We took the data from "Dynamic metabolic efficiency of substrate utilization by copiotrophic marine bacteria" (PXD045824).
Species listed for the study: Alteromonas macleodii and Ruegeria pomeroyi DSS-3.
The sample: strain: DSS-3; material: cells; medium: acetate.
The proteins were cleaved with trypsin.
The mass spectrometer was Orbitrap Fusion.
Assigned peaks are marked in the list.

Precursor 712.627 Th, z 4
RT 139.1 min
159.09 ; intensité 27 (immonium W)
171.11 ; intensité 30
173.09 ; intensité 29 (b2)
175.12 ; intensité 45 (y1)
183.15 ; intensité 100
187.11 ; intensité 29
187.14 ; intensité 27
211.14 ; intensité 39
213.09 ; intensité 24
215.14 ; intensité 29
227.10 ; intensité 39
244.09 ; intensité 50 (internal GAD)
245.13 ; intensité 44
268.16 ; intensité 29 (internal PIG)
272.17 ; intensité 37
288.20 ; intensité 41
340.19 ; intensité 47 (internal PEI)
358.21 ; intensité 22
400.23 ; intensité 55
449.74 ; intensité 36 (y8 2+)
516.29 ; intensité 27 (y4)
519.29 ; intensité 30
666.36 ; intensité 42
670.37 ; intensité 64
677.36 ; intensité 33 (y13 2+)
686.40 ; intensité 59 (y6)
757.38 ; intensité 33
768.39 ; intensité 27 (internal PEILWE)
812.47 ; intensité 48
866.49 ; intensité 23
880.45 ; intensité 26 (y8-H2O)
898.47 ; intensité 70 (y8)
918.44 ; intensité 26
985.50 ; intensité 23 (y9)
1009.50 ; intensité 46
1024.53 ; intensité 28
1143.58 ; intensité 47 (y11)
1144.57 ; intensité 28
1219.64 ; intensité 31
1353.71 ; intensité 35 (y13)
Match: TAPEILWELGADVVPIGTSPDGLNINR
Chance of being right: 90%
Also possible: none in contention
PTMs: none | Calculated monoisotopic mass: 2846.4814 Da | Explained intensity: 40% | Organism: Ruegeria pomeroyi | Observed mass: 2846.479 Da | Residues the ladder does not order: T1-A2, P3-V14, P15-I16, G17-T18, P20-D21, G22-L23, N24-N26